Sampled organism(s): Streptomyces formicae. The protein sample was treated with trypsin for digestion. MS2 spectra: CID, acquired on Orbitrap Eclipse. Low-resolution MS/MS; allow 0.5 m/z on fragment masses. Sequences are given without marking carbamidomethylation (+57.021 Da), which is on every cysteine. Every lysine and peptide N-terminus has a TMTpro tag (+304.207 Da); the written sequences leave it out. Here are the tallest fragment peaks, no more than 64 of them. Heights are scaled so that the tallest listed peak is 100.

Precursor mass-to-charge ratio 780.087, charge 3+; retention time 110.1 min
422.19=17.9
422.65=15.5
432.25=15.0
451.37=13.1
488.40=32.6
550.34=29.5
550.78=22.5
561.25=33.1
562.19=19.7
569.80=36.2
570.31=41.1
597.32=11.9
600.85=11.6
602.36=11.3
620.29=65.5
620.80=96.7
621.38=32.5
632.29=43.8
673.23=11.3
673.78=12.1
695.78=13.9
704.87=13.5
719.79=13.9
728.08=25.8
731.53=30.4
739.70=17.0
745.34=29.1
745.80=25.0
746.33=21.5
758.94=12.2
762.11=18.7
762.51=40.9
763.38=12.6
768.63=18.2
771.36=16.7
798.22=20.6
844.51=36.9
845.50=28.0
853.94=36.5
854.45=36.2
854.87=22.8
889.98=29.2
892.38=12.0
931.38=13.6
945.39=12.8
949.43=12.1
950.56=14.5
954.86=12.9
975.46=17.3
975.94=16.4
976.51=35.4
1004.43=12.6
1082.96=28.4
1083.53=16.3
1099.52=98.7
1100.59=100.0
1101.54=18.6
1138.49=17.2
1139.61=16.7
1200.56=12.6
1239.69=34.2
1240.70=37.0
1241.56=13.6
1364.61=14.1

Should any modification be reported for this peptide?
No.

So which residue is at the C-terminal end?
That is arginine (R).

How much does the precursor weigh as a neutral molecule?
It is 2337.239 Da, since (m/z − 1.00728) × 3 gives that value.

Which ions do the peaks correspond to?
1099.52,y9
620.80,b8²⁺
632.29,y5
844.51,b5
853.94,b12²⁺
1239.69,b8
561.25,y4
488.40,b6²⁺
731.53,b4
550.34,y9²⁺
889.98,b13²⁺
745.34,y6
975.46,b6
1138.49,b7
432.25,y3
931.38,y7
704.87,b10²⁺
1200.56,y10
600.85,y10²⁺
602.36,b3

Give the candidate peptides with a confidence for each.
ALLELMYTPAWLAEQER
How sure: 0.99

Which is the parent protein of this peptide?
Beta-ketoadipate enol-lactone hydrolase (KY5_5085, A0A291QF68), residues 149 to 165.

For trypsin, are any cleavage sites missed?
No missed sites.